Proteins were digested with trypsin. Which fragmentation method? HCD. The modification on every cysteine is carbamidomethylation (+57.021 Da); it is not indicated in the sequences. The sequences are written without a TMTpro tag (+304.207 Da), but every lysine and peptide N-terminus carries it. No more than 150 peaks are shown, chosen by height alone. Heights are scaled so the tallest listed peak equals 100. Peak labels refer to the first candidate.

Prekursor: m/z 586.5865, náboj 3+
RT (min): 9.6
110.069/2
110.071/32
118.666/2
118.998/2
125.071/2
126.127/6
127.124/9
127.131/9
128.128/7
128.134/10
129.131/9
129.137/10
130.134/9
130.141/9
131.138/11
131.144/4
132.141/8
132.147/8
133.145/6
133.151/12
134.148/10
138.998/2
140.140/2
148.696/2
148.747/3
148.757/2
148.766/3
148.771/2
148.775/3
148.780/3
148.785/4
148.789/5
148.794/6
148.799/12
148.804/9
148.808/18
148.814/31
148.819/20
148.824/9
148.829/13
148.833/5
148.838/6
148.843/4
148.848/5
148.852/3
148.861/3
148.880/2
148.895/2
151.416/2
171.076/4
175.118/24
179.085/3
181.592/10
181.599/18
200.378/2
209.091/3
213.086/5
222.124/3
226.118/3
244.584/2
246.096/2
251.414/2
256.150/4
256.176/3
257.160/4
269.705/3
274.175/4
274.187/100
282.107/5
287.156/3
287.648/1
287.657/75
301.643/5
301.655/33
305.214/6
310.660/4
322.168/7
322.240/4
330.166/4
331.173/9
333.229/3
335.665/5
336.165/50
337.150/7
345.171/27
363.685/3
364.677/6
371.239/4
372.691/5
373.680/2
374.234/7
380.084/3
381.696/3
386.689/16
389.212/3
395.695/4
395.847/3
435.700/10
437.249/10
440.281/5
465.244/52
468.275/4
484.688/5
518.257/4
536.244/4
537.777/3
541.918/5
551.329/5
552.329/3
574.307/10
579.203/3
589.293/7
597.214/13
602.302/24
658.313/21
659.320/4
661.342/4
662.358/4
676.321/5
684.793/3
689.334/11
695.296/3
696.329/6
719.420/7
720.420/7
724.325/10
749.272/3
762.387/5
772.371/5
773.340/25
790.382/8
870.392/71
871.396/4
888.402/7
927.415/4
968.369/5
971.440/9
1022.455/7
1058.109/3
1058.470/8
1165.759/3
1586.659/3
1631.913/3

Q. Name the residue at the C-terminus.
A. The residue is arginine (R).

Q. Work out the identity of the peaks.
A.
- y1, 175.118
- y2, 274.187
- y3, 389.212
- y4, 518.257
- y5, 589.293
- y8, 968.369
- y8++, 484.688
- b1, 465.244
- b2, 602.302
- b2++, 301.655
- b3, 689.334
- b3++, 345.171
- b4, 790.382
- b4++, 395.695
- y2-H2O, 256.176
- y2-NH3, 257.160
- y6-H3PO4, 658.313
- y7-H3PO4, 773.340
- y8-H3PO4, 870.392
- y8-H3PO4++, 435.700
- y9-H3PO4, 971.440
- y10-H3PO4, 1058.470
- b3-H2O++, 336.165
- b4-H2O, 772.371
- b4-H2O++, 386.689
- b7-H3PO4++, 536.244
- a1, 437.249
- a2, 574.307
- a3, 661.342
- a4, 762.387
- int. PD, 213.086
- int. PDS[Phospho], 380.084
- imm. H, 110.071
- whole tag, 305.214
- reporter, 126.127
- reporter, 127.124
- reporter, 127.131
- reporter, 128.128
- reporter, 128.134
- reporter, 129.131
- reporter, 129.137
- reporter, 130.134
- reporter, 130.141
- reporter, 131.138
- reporter, 131.144
- reporter, 132.141
- reporter, 132.147
- reporter, 133.145
- reporter, 133.151
- reporter, 134.148
- y6-H3PO4 M+1, 659.320
- y8-H3PO4 M+1, 871.396

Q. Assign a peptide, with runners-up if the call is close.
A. CHSTPDS[Phospho]AEDVR
Reliability: 99%